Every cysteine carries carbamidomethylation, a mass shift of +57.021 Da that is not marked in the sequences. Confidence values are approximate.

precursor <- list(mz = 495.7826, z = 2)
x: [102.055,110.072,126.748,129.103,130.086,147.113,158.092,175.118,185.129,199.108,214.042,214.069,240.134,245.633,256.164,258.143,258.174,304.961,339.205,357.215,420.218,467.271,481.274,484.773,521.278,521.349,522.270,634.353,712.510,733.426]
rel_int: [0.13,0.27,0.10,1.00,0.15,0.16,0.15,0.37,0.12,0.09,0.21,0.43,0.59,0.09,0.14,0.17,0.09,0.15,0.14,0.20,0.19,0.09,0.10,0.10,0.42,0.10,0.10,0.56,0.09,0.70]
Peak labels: y7 733.426, b3-H2O 240.134, y6 634.353, y1 175.118, b4 357.215, b3 258.143, y1-NH3 158.092, b4-H2O 339.205
Sequence: LGSVTSSALR
Est. probability: 90%
Mods: none | Calculated mass: 989.5506 Da | Bonds covered: 3 of 9

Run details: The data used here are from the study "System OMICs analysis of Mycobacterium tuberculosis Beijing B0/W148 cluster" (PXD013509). This one is from Mycobacterium tuberculosis. Proteogenomic and multi-omics characterisation of Mycobacterium tuberculosis strain RUS_B0, a representative of the Beijing B0/W148 cluster, compared with reference strain H37Rv. Label-free proteomics of cultured cells was combined with genome and RNA-seq data to find expression differences, correct gene start sites and identify new genes; the H37Rv proteome came from a separate dataset. enzyme=trypsin. Spectrometer: Q Exactive.